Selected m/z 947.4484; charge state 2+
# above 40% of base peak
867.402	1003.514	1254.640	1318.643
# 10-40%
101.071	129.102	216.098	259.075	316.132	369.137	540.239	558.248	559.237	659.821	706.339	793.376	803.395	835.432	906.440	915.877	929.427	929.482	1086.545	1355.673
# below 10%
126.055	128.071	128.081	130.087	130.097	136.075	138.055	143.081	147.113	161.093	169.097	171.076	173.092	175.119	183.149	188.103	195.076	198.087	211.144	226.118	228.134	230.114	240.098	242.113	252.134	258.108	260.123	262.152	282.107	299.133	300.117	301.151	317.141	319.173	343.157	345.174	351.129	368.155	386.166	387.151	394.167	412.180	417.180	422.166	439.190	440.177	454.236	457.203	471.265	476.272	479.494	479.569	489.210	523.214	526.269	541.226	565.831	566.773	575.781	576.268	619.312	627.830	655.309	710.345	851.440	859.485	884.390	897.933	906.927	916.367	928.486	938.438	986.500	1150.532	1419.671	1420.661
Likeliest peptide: QSTSATPAM[Oxidation]PISSSNVGSR 99%
Modified residues: oxidation on M9 | Theoretical neutral mass: 1892.8898 Da | Precursor mass error: -4.0 ppm | Intensity explained: 56% | Backbone bonds with an ion: 12 of 18 | Neutral mass: 1892.882 Da | Residues the ladder does not order: Q1-S2, S4-A5, P7-A8, P10-I11, S14-V16
Ions assigned:
ion	m/z
y1	175.12
y2	262.15
y3	319.17
y6	619.31
y7	706.34
y8	793.38
y10	1003.51
y11	1150.53
y11++	575.78
y13	1318.64
y13++	659.82
y14	1419.67
y14++	710.35
b2	216.10
b3	317.14
b6	576.27
y10-NH3	986.50
y11-CH4SO	1086.55
y11-H2O++	566.77
y13-CH4SO	1254.64
b2-H2O	198.09
b3-H2O	299.13
b3-NH3	300.12
b4-H2O	386.17
b4-NH3	387.15
b5-H2O	457.20
b6-H2O	558.25
b6-NH3	559.24
b7-H2O	655.31
a1	101.07
a2	188.10
precursor-H2O++	938.44
TSA-H2O internal	242.11
TSA internal	260.12
SNV internal	301.15
PAM[Oxidation] internal	316.13
TPAM[Oxidation] internal	417.18
PAM[Oxidation]PI internal	526.27

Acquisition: Species: Drosophila melanogaster. The digestion used trypsin. Instrument: Q Exactive, HCD.